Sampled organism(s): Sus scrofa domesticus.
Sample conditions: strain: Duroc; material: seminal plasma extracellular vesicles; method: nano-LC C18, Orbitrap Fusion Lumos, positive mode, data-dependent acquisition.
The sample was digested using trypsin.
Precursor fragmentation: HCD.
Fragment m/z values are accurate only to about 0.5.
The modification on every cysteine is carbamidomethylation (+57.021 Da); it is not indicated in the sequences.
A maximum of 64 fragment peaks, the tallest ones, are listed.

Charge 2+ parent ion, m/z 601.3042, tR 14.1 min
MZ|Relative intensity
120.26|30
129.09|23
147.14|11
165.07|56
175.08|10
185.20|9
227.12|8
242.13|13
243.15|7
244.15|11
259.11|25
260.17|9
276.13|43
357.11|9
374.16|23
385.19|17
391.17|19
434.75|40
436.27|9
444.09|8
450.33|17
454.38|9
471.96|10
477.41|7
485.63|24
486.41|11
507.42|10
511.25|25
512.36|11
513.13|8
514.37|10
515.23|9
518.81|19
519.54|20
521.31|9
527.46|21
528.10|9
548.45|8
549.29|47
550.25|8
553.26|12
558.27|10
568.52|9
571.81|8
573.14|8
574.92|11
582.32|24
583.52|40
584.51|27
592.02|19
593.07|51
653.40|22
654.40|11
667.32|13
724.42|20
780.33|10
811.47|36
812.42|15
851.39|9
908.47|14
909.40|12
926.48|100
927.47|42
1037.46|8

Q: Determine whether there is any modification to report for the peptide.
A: The answer is no.

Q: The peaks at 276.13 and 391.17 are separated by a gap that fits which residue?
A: The peaks are 115.04 apart, matching aspartate (D) with residue mass 115.03.

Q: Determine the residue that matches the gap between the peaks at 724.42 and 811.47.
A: It works out to 87.05, which fits serine (S) (residue mass 87.03).

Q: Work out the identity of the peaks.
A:
* 129.09 = y_1-H2O
* 147.14 = y_1
* 242.13 = y_2-H2O
* 259.11 = b_2-NH3
* 260.17 = y_2
* 276.13 = b_2
* 374.16 = b_3-NH3 or y_3
* 391.17 = b_3
* 511.25 = y_4
* 512.36 = y_4 M+1
* 549.29 = b_5
* 550.25 = b_5 M+1
* 582.32 = y_5
* 653.40 = y_6
* 654.40 = y_6 M+1
* 724.42 = y_7
* 811.47 = y_8
* 812.42 = y_8 M+1
* 908.47 = y_9-H2O
* 926.48 = y_9
* 927.47 = y_9 M+1
* 1037.46 = b_10-H2O

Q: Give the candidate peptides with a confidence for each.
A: FQDSAAAHNLK
Conf.: near certain
Other candidates: none in contention

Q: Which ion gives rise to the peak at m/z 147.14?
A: Ion y_1 is the peak at m/z 147.14: the last residue (K), charge 1+.

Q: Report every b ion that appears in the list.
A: b2, b3 and b5.